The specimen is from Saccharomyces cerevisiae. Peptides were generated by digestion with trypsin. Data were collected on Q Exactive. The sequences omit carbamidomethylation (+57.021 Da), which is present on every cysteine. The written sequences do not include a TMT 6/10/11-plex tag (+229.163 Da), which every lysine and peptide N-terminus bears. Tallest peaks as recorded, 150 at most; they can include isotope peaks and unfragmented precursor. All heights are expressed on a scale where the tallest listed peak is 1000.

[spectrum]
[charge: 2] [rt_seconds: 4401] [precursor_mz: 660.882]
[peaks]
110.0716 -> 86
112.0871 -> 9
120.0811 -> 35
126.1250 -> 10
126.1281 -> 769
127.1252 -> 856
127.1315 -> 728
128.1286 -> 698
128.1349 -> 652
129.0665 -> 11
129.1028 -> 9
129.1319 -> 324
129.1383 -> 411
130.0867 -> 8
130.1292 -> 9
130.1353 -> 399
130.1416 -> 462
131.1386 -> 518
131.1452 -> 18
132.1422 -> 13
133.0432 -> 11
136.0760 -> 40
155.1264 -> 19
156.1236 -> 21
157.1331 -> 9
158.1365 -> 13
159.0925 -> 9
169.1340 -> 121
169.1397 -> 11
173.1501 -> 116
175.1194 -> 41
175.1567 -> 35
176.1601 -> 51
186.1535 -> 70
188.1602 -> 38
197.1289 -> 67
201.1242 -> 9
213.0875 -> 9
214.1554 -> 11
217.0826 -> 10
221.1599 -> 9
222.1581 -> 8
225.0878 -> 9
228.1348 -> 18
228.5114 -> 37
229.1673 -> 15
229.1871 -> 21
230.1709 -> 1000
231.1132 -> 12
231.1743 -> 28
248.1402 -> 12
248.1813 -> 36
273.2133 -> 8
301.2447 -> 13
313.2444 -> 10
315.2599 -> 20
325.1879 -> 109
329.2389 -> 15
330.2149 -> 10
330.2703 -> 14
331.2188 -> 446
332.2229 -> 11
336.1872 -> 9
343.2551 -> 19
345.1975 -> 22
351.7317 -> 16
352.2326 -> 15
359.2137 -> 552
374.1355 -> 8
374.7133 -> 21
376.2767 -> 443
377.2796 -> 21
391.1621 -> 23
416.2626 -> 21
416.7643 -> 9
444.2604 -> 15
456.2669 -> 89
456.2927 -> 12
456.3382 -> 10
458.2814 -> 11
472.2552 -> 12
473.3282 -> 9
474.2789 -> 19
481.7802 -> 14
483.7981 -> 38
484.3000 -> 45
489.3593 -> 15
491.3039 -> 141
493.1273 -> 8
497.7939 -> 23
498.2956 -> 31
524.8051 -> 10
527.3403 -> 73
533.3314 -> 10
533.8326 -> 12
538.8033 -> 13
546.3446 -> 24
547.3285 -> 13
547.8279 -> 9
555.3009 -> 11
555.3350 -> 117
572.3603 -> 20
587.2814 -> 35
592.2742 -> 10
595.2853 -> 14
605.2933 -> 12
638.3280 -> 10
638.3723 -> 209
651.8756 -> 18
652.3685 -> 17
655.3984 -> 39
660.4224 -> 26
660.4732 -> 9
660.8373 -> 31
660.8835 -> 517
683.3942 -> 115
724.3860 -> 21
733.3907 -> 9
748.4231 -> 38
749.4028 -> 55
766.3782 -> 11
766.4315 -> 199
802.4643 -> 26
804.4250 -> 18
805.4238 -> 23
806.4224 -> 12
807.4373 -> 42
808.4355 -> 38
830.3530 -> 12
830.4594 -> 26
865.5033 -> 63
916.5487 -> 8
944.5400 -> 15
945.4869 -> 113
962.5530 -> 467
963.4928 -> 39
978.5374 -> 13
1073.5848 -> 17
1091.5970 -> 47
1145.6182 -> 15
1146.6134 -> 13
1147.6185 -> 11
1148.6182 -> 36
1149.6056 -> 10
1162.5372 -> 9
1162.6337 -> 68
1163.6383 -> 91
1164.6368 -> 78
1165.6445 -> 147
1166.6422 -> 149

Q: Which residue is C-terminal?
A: That is lysine (K).

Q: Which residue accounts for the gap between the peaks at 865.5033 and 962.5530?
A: Taking the difference yields 97.0497, in agreement with proline (P), residue mass 97.0528.

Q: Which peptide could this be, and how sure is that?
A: EPVQFDK
Estimated confidence: confident, 99%
Competing matches: none found

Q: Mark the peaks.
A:
376.28	y1
491.30	y2
638.37	y3
766.43	y4
865.50	y5
962.55	y6
481.78	y6 2+
359.21	b1
456.27	b2
555.34	b3
683.39	b4
830.46	b5
945.49	b6
474.28	y2-NH3
748.42	y4-H2O
749.40	y4-NH3
374.71	y4-H2O 2+
944.54	y6-H2O
331.22	a1
527.34	a3
655.40	a4
802.46	a5
651.88	parent-H2O 2+
652.37	parent-NH3 2+
660.88	parent 2+
169.13	int PV-CO
197.13	int PV
228.13	int VQ
325.19	int PVQ
391.16	int QFD
472.26	int PVQF
587.28	int PVQFD
120.08	imm. F
230.17	whole tag
126.13	reporter ion
126.13	reporter ion
127.13	reporter ion
127.13	reporter ion
128.13	reporter ion
128.13	reporter ion
129.13	reporter ion
129.14	reporter ion
130.13	reporter ion
130.14	reporter ion
130.14	reporter ion
131.14	reporter ion
131.15	reporter ion
132.14	reporter ion isotope
231.17	whole tag isotope
332.22	a1 isotope
377.28	y1 isotope

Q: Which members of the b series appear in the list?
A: b1, b2, b3, b4, b5 and b6.

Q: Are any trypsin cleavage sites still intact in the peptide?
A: It has none.